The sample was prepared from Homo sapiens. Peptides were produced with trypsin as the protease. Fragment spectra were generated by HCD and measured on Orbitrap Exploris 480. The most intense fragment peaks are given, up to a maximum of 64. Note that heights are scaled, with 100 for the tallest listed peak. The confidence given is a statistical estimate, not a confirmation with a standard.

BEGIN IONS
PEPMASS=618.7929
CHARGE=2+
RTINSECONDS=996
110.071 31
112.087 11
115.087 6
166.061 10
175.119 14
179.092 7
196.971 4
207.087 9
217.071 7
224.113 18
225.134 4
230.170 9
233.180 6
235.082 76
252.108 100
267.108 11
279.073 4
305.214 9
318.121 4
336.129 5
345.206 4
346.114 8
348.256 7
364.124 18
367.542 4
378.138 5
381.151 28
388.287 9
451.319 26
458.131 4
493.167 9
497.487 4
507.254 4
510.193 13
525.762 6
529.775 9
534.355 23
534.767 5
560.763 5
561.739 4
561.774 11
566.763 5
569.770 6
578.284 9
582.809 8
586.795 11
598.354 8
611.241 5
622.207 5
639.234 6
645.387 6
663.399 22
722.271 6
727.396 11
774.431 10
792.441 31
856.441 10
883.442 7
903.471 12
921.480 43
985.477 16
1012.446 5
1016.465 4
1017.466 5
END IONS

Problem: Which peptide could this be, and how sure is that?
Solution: NHEEEM(ox)K(tmtpro) (prob. 0.99)

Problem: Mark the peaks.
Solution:
immonium H	110.071
a2	224.113
b2-NH3	235.082
b2	252.108
HE internal	267.108
cleaved tag	305.214
b3-NH3	364.124
b3	381.151
y1	451.319
b4-NH3	493.167
b4	510.193
y6-CH4SO++	529.775
y2-CH4SO	534.355
y6++	561.774
precursor-CH4SO++	586.795
y2	598.354
a5	611.241
b5-NH3	622.207
b5	639.234
y3-CH4SO	663.399
b6-CH4SO	722.271
y3	727.396
y4-CH4SO	792.441
y4	856.441
y5-CH4SO	921.480
y5	985.477